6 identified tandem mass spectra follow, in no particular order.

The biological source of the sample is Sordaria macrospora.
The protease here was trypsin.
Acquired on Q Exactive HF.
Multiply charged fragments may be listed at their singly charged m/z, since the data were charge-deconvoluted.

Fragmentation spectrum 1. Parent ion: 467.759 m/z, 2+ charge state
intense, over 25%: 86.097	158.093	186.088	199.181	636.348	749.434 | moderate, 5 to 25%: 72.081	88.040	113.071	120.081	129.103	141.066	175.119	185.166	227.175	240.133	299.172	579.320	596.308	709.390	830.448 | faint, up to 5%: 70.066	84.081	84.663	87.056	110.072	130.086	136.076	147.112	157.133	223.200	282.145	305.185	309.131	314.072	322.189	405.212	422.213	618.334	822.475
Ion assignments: [(175.119, "y1 +R"), (322.189, "y2 +F"), (636.348, "y6"), (749.434, "y7 +L"), (186.088, "b2 +NA"), (299.172, "b3 +L"), (618.334, "y6-H2O"), (282.145, "b3-NH3"), (596.308, "b7-NH3"), (87.056, "a1"), (158.093, "a2"), (405.212, "int GTVF"), (72.081, "imm(V)"), (86.097, "imm(L/I)"), (120.081, "imm(F)")]
Plausible peptides:
  NALGGTVFR (0.99)
Explained intensity: 68% | Cleavages seen: 4 of 8 | Source protein: Isocitrate dehydrogenase [NADP] (SMACR_06282, A0A8S8ZWI8) | Order not shown by the fragments: N1-A2, G4-V7

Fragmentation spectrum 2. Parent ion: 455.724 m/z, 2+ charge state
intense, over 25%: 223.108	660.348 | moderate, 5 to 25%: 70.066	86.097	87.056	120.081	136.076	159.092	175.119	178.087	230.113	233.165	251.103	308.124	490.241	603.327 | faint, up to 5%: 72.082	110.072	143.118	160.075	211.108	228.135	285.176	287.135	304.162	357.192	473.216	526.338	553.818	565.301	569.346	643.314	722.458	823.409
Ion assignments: [(175.119, "y1 +R"), (304.162, "y2 +E"), (490.241, "y3 +W"), (603.327, "y4 +L"), (660.348, "y5 +G"), (823.409, "y6 +Y"), (251.103, "b2 +SY"), (308.124, "b3 +G"), (287.135, "y2-NH3"), (473.216, "y3-NH3"), (643.314, "y5-NH3"), (223.108, "a2"), (357.192, "int GLW"), (86.097, "imm(L/I)"), (136.076, "imm(Y)"), (159.092, "imm(W)")]
Plausible peptides:
  SYGLWER (0.99)
Explained intensity: 79% | Cleavages seen: 6 of 6 | Source protein: Isotrichodermin C-15 hydroxylase (SMACR_01399, A0A8S8ZSR9) | Order not shown by the fragments: none

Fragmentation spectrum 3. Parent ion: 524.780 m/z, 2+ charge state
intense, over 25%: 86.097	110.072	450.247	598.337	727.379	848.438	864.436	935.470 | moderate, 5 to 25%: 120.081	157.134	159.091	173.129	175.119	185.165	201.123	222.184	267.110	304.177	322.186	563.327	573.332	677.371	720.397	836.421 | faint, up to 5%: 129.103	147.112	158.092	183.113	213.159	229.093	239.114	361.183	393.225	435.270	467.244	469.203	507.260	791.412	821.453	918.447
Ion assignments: [(175.119, "y1 +R"), (322.186, "y2 +F"), (393.225, "y3 +A"), (450.247, "y4 +G"), (563.327, "y5 +L"), (677.371, "y6 +N"), (791.412, "y7 +N"), (848.438, "y8 +G"), (935.470, "y9 +S"), (201.123, "b2 +LS"), (727.379, "b8"), (158.092, "y1-NH3"), (304.177, "y2-H2O"), (918.447, "y9-NH3"), (183.113, "b2-H2O"), (469.203, "b5-NH3"), (173.129, "a2"), (229.093, "int NN"), (86.097, "imm(L/I)"), (120.081, "imm(F)")]
Plausible peptides:
  LSGNNLGAFR (0.99)
Explained intensity: 53% | Cleavages seen: 9 of 9 | Source protein: Linoleate diol synthase (SMACR_09193, A0A8S9A3N1) | Order not shown by the fragments: none

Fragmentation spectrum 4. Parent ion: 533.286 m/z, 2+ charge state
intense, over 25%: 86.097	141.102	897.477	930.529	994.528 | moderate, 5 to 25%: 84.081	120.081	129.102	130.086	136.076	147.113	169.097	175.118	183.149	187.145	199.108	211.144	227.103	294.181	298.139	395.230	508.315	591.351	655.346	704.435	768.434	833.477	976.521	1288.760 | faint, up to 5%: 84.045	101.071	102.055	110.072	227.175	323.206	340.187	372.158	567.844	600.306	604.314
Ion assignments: [(147.113, "y1 +K"), (294.181, "y2 +F"), (395.230, "y3 +T"), (508.315, "y4 +L"), (655.346, "y5 +M(+15.99)"), (768.434, "y6 +I"), (897.477, "y7 +E"), (994.528, "y8 +P"), (169.097, "b2 +AP"), (298.139, "b3 +E"), (129.102, "y1-H2O"), (130.086, "y1-NH3"), (591.351, "y5-CH4SO"), (704.435, "y6-CH4SO"), (833.477, "y7-CH4SO"), (930.529, "y8-CH4SO"), (976.521, "y8-H2O"), (141.102, "a2"), (199.108, "int PE-CO"), (227.103, "int PE"), (340.187, "int PEI"), (600.306, "int PEIM(+15.99)L"), (84.045, "imm(E-H2O)"), (84.081, "imm(K-NH3)"), (86.097, "imm(L/I)"), (102.055, "imm(E)"), (120.081, "imm(F)")]
Plausible peptides:
  APEIM(+15.99)LTFK (0.99)
Explained intensity: 84% | Cleavages seen: 8 of 8 | Order not shown by the fragments: none

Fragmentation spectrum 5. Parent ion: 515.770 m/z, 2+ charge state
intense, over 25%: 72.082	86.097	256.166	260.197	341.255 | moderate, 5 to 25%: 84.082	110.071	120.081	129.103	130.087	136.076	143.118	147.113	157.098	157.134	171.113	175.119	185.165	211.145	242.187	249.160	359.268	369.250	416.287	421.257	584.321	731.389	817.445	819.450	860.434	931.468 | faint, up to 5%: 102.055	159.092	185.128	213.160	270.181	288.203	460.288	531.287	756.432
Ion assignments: [(175.119, "y1 +R"), (421.257, "y3 +FV"), (584.321, "y4 +Y"), (731.389, "y5 +F"), (860.434, "y6 +E"), (931.468, "y7 +A"), (171.113, "b2 +VA"), (143.118, "a2"), (72.082, "imm(V)"), (102.055, "imm(E)"), (120.081, "imm(F)"), (136.076, "imm(Y)")]
Plausible peptides:
  VAEFYFVR (0.99)
Explained intensity: 29% | Cleavages seen: 6 of 7 | Source protein: Mannosyltransferase (SMACR_01154, A0A8S8ZM24) | Order not shown by the fragments: F6-V7

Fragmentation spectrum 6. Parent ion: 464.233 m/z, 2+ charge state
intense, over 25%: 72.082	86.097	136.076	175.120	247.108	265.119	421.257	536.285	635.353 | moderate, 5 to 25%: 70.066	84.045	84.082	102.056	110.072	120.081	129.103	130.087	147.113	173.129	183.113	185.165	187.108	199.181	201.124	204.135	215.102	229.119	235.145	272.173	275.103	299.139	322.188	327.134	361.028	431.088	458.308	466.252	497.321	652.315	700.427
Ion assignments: [(175.120, "y1 +R"), (322.188, "y2 +F"), (421.257, "y3 +V"), (536.285, "y4 +D"), (635.353, "y5 +V"), (275.103, "b2-H2O"), (102.056, "a1"), (265.119, "a2"), (187.108, "int VD-CO"), (215.102, "int VD"), (72.082, "imm(V)"), (84.045, "imm(E-H2O)"), (120.081, "imm(F)"), (136.076, "imm(Y)")]
Plausible peptides:
  EYVDVFR (0.99)
Explained intensity: 57% | Cleavages seen: 5 of 6 | Source protein: Aspartate--tRNA ligase, cytoplasmic (SMACR_00193, A0A8S9A0Y6) | Order not shown by the fragments: E1-Y2